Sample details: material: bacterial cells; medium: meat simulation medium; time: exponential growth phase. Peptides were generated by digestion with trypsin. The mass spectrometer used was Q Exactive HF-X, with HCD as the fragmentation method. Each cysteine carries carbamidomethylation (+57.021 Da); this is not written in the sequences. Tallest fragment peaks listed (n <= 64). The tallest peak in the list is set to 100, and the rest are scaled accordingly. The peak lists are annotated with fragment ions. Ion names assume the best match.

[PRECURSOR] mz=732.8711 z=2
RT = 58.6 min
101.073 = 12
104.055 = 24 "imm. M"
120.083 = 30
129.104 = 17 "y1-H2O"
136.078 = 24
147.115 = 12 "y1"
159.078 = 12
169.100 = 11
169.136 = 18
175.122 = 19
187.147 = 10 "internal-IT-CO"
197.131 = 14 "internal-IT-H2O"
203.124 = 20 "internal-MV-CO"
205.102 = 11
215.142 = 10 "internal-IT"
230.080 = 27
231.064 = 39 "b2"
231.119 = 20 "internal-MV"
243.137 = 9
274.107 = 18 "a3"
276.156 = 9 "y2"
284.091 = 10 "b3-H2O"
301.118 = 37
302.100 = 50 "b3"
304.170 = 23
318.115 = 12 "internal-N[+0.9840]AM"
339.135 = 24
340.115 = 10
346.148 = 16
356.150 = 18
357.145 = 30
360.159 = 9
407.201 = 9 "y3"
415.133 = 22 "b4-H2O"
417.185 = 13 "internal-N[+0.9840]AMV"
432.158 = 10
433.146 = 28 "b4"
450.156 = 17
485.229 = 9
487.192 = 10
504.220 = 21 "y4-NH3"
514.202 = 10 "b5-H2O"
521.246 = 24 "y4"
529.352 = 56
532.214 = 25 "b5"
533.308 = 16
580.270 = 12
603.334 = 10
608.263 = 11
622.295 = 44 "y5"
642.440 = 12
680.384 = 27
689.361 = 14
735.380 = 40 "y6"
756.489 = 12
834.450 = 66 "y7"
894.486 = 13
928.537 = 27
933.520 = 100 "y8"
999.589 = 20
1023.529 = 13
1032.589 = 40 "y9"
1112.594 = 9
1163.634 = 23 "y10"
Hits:
1) DN[+0.9840]AMVVVITNMEK (confidence 0.98)
Modifications: deamidation on N2
Elemental formula: C61H105N15O22S2
Explained intensity: 53%
Cleavages seen: 11 of 12
Organism: Carnobacterium divergens
Observed mass: 1463.728 Da
Order taken from the database: D1-N2